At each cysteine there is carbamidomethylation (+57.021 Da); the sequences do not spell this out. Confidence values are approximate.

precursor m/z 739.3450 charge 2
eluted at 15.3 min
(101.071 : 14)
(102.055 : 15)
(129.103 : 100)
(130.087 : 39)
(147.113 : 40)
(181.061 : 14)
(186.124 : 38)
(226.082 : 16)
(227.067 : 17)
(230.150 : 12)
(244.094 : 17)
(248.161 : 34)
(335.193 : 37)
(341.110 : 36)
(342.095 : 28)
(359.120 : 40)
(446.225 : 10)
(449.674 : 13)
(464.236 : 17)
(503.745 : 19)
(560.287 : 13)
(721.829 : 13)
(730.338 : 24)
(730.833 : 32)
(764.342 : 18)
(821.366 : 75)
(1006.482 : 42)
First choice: QDDLGKGGNEESTK 0.99
Molecular formula: C58H96N18O27
Intensity explained: 95%
Backbone bonds with an ion: 9 of 13
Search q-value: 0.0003
Protein match: Superoxide dismutase [Cu-Zn] (SOD1, P00443)
Taxon: Equus caballus
Observed mass: 1476.675 Da
Labelled peaks:
ion	m/z
y1	147.113
y2	248.161
y3	335.193
y4	464.236
y7	764.342
y8	821.366
y10	1006.482
y10 2+	503.745
y11 2+	560.287
b2	244.094
b3	359.120
y1-H2O	129.103
y1-NH3	130.087
y2-H2O	230.150
y4-H2O	446.225
b2-H2O	226.082
b2-NH3	227.067
b3-H2O	341.110
b3-NH3	342.095
a1	101.071
precursor-H2O 2+	730.338
precursor-NH3 2+	730.833
internal GK	186.124
imm E	102.055

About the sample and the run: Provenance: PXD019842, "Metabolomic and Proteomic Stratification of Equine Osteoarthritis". This sample is of Equus caballus origin. Protein digestion was performed with trypsin. Instrument used: Q Exactive.